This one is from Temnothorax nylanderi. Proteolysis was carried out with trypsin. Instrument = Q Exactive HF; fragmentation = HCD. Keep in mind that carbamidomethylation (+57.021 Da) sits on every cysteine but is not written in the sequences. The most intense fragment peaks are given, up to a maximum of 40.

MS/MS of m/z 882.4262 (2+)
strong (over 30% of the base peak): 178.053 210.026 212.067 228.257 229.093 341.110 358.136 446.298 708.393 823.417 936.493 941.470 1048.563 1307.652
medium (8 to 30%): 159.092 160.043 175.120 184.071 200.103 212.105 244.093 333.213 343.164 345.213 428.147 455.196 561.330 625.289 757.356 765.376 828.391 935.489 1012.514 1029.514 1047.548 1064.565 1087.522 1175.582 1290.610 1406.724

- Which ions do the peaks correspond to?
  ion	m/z
y3 +SVK	333.213
y4 +L	446.298
y5 +D	561.330
y6 +F	708.393
y7 +D	823.417
y8 +L	936.493
y9 +Q	1064.565
y11 +DQ	1307.652
y12 +V	1406.724
b2 +NN	229.093
b3 +E	358.136
y9-NH3	1047.548
y10-NH3	1175.582
y11-NH3	1290.610
b2-NH3	212.067
b3-NH3	341.110
NE internal	244.093
NEV internal	343.164

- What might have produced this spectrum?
  NNEVDQQLDFDLSVK 0.99